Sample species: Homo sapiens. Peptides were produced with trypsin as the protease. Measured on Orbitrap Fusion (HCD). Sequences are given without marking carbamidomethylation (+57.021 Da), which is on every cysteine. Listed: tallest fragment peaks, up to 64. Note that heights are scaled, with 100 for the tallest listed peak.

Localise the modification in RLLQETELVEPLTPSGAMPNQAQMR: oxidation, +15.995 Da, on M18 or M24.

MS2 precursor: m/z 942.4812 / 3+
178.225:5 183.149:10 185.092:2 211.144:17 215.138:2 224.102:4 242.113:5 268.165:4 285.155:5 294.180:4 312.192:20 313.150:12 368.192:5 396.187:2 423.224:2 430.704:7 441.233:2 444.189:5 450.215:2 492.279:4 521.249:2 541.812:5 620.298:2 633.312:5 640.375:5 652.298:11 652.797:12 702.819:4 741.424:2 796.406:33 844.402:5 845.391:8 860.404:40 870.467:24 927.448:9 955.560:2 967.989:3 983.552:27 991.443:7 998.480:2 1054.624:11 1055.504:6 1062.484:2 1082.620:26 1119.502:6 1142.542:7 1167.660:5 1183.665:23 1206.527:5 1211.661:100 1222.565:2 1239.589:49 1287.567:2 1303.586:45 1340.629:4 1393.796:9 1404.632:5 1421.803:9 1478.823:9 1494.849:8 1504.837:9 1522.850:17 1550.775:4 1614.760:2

The modification resides on M24; written in full, RLLQETELVEPLTPSGAMPNQAQM(+15.99)R. y7++ at 430.704, y3 at 450.215 and y7 at 860.404: consistent with M24, not with M18.

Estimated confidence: confident
Explained peaks:
183.149  internal-PL-CO
185.092  internal-PS
211.144  internal-PL
215.138  internal-LT
224.102  internal-PSG-H2O
242.113  internal-PSG
294.180  internal-PLT-H2O
312.192  internal-PLT
313.150  internal-PSGA
430.704  y7++
441.233  internal-EPLT
444.189  internal-PSGAM
450.215  y3
492.279  b8++
521.249  y4
541.812  b9++
620.298  y12-CH4SO++
640.375  b5
652.298  y12++
652.797  y12++ iso1
702.819  y13++
741.424  b6
796.406  y7-CH4SO
860.404  y7
870.467  b7
927.448  y8-CH4SO
955.560  a8
983.552  b8
991.443  y8
998.480  y9-CH4SO
1054.624  a9
1055.504  y10-CH4SO
1062.484  y9
1082.620  b9
1119.502  y10
1142.542  y11-CH4SO
1183.665  a10
1206.527  y11
1211.661  b10
1239.589  y12-CH4SO
1303.586  y12
1340.629  y13-CH4SO
1393.796  a12
1404.632  y13
1421.803  b12
1494.849  a13
1504.837  b13-H2O
1522.850  b13
1550.775  y15-CH4SO
1614.760  y15